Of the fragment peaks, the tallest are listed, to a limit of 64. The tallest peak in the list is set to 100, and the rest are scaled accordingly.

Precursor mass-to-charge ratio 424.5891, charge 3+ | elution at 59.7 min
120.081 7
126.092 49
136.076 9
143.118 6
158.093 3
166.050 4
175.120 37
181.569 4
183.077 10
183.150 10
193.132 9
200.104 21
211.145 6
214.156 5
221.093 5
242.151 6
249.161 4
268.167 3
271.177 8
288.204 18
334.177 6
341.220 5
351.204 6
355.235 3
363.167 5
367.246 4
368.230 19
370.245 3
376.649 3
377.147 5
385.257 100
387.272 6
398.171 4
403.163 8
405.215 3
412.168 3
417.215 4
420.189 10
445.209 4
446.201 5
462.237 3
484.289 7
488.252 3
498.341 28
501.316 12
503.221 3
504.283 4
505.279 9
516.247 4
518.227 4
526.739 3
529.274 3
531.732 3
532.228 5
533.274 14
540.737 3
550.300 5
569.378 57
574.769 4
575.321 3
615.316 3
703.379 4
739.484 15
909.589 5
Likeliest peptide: AQYGIK[+42.0106]ALPIR
Reliability: 99%
Modified residues: acetylation on K6 | Elemental formula: C59H98N16O15 | Monoisotopic mass: 1270.7398 Da | Precursor mass error: +4.5 ppm | Share of listed intensity explained: 80% | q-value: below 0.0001 | Neutral mass: 1270.745 Da
Fragment ions: immonium K(ac)-NH3 at 126.092, immonium Y at 136.076, immonium K(ac) at 143.118, y1-NH3 at 158.093, y1 at 175.120, b2-NH3 at 183.077, int. LP-CO at 183.150, y3 2+ at 193.132, b2 at 200.104, int. LP at 211.145, int. K[+42.0106]A-CO at 214.156, int. YG at 221.093, int. K[+42.0106]A at 242.151, y2-NH3 at 271.177, y2 at 288.204, int. YGI at 334.177, int. GIK[+42.0106] at 341.220, int. IK[+42.0106]A at 355.235, b3 at 363.167, y3-H2O at 367.246, y3-NH3 at 368.230, y6 2+ at 370.245, y3 at 385.257, b4-NH3 at 403.163, b4 at 420.189, int. QYGI at 462.237, y4 at 498.341, int. YGIK[+42.0106] at 504.283, a5 at 505.279, b5-NH3 at 516.247, b5 at 533.274, y5 at 569.378, b6 at 703.379, y6 at 739.484, y8 at 909.589

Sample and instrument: The sample comes from Saccharomyces cerevisiae. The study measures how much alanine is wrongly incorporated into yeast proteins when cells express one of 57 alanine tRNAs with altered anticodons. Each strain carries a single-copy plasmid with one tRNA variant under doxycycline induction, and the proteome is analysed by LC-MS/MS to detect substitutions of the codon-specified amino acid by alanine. The sample: material: cells; medium: medium lacking leucine and uracil. The peptides result from digestion with trypsin. The peptide ions were fragmented by HCD; the mass spectrometer was Orbitrap Eclipse.